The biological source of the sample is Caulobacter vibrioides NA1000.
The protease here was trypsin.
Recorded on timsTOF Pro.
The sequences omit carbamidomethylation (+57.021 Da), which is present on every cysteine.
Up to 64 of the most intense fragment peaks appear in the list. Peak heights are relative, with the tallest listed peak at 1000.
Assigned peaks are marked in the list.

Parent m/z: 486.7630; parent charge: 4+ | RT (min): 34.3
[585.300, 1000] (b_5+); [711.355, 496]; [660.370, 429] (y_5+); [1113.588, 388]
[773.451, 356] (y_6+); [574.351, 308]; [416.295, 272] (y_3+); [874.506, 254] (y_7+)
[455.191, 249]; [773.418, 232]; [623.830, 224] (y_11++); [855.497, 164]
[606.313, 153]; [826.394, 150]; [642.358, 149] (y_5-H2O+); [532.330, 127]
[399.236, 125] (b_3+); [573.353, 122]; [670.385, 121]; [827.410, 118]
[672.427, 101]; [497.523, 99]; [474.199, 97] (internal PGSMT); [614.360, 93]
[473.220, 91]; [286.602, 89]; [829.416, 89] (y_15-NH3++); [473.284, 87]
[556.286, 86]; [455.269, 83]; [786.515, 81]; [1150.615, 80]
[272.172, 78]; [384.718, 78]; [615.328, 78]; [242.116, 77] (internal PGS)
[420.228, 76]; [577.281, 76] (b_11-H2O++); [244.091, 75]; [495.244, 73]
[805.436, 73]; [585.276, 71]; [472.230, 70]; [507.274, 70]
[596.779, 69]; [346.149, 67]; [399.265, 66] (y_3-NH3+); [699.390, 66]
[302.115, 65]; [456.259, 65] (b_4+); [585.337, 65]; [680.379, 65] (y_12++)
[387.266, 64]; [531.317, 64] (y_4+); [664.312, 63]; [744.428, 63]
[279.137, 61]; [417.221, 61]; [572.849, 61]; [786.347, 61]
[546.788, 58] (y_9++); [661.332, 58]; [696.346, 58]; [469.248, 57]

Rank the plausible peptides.
LREGELPGSMTLEDLKR [0.99]

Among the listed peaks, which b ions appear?
b3, b4 and b5.

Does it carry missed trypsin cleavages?
Count: 2. Location: after R2 and K16.

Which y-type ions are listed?
y3, y4, y5, y6, y7, y9, y11 and y12.